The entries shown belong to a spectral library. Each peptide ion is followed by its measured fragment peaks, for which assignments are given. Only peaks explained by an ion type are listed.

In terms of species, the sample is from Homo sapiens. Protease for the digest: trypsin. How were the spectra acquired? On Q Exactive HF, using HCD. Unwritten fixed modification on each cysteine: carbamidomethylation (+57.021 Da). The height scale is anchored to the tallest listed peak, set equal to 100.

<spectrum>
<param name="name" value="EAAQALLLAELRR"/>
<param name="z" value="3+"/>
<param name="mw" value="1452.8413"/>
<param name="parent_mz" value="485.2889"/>
<m_z>853.533 757.463 740.446 662.909 644.383 627.388 591.871 583.358 527.842 492.323 453.208 435.781 382.173 379.239 322.694 271.141 254.113 227.175 201.090 200.104 199.181 185.129 183.077 175.119 173.093 157.134 102.056 101.072</m_z>
<intensity>6 8 11 13 7 49 40 57 100 49 6 33 9 19 7 18 13 7 10 22 13 13 16 45 25 17 12 12</intensity>
<annotation>"y7-NH3" "y6" "y6-NH3" "y12++" "y5" "y11++" "y10++" "y10-NH3++" "y9++" "y8++" "b5-H2O" "y7++" "b4-H2O" "y6++" "y5++" "internal AAQ" "b3-H2O" "internal LL" "b2" "internal AQ" "internal LL-CO" "internal AL" "b2-H2O" "y1" "a2" "internal AL-CO" "a1" "Q immonium"</annotation>
</spectrum>
Confidence: very high, 99%